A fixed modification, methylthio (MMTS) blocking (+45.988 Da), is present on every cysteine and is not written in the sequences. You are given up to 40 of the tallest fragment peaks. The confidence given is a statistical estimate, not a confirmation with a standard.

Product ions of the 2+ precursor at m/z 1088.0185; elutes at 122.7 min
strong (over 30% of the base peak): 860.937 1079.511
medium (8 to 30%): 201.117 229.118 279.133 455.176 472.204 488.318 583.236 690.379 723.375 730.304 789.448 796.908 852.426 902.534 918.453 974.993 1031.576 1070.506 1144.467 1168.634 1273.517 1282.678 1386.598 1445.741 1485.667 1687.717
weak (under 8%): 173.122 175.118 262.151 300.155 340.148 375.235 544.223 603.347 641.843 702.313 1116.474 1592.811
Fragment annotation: y1 +R = 175.12, y2 +S = 262.15, y3 +I = 375.24, y4 +I = 488.32, y5 +D = 603.35, y6 +S = 690.38, y7 +V = 789.45, y8 +L = 902.53, y9 +E = 1031.58, y10 +H = 1168.63, y11 +N = 1282.68, y11(2+) = 641.84, y12 +Y = 1445.74, y12(2+) = 723.38, y13 +F = 1592.81, y13(2+) = 796.91, y14(2+) +Q = 860.94, y15(2+) +D = 918.45, y16(2+) +L = 974.99, b3 +(pyro)-QDL = 340.15, b4 +D = 455.18, b5 +Q = 583.24, b6 +F = 730.30, b9 +YNH = 1144.47, b10 +E = 1273.52, b11 +L = 1386.60, b12 +V = 1485.67, b14 +SD = 1687.72, y14-NH3(2+) = 852.43, a6 = 702.31, a9 = 1116.47, p-NH3(2+) = 1079.51, int(DL) = 229.12, int(DLDQ) = 472.20
Proposed sequence: (pyro)-QDLDQFYNHELVSDIISR [very high, 99%]
Mods: cyclisation to pyroglutamate on the N-terminus; Molecular formula: C96H143N25O33; Theoretical neutral mass: 2174.0280 Da; Share of listed intensity explained: 94%; Precursor neutral mass: 2174.022 Da; Order not shown by the fragments: Q1-D2

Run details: Peptides were generated by digestion with trypsin. The mass spectrometer used for acquisition was LTQ Orbitrap Elite.